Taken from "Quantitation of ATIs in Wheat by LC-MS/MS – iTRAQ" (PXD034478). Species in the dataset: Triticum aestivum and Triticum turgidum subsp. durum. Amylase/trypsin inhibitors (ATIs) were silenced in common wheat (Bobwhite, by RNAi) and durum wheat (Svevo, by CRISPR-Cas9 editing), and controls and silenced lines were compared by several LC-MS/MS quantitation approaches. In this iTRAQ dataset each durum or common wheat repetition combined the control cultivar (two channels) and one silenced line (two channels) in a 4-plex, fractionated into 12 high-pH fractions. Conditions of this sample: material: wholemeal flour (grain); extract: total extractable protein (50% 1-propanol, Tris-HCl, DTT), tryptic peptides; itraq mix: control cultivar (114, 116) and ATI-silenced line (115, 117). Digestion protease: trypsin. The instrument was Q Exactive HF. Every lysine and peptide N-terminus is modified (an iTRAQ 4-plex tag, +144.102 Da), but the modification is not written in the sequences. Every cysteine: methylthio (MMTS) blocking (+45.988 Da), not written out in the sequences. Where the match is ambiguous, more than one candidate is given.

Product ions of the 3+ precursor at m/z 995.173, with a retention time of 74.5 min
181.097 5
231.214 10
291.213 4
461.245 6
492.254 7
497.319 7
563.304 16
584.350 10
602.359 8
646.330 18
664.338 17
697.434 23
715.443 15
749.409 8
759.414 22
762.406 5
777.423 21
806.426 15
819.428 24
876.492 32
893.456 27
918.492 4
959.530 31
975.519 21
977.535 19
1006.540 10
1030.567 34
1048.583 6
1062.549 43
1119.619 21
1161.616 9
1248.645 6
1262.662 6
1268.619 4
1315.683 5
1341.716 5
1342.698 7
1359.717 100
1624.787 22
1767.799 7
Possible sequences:
1. EFAATLVTAAECNLPTVSGVGSTLGATGR (confident)
Theoretical neutral mass: 2982.4912 Da; Share of listed intensity explained: 74%; Bond coverage: 17 of 28; Residues the ladder does not order: E1-A3, A4-T5, C12-L14, S22-L24, G25-R29
Annotation:
y5: 461.245
b3: 492.254
b5-H2O: 646.330
b5: 664.338
b6-H2O: 759.414
y8: 762.406
b6: 777.423
y9: 819.428
b7: 876.492
y10: 918.492
b8-H2O: 959.530
y11: 975.519
b8: 977.535
b9-H2O: 1030.567
b9: 1048.583
y12: 1062.549
b10: 1119.619
y13: 1161.616
b11: 1248.645
y14: 1262.662
y15-H2O: 1341.716
y15-NH3: 1342.698
y15: 1359.717
b14: 1624.787